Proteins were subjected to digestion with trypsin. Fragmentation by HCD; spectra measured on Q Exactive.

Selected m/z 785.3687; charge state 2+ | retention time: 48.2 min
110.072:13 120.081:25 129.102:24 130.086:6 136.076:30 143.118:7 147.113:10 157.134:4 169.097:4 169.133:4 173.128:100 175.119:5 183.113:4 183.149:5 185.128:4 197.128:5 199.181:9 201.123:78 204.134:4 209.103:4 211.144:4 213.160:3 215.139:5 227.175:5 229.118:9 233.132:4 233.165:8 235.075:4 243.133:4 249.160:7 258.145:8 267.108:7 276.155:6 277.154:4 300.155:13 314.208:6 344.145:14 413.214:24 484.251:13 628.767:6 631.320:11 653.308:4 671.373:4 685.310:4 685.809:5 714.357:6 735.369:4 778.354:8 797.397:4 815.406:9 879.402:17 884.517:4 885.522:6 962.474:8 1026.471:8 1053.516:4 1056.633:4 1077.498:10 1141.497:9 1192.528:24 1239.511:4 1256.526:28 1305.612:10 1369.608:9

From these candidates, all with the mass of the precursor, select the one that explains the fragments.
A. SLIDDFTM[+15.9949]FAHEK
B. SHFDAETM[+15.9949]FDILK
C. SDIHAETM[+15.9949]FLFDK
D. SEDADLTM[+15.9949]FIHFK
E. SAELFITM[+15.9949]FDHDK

A, i.e. SLIDDFTM[+15.9949]FAHEK.

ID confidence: 0.99
Labelled peaks: 110.07: imm. H, 120.08: imm. F, 129.10: y1-18, 130.09: y1-17, 147.11: y1, 173.13: a2, 183.11: b2-18, 199.18: internal-LI-28, 201.12: b2, 209.10: internal-AH, 227.18: internal-LI, 229.12: internal-ID, 258.15: y2-18, 267.11: internal-HE, 276.16: y2, 314.21: b3, 344.15: internal-IDD, 413.21: y3, 484.25: y4, 628.77: y10(2+), 631.32: y5, 653.31: y11-64(2+), 685.31: y11(2+), 685.81: y11(2+)+i, 714.36: y6-64, 778.35: y6, 815.41: y7-64, 879.40: y7, 962.47: y8-64, 1026.47: y8, 1077.50: y9-64, 1141.50: y9, 1192.53: y10-64, 1256.53: y10, 1305.61: y11-64, 1369.61: y11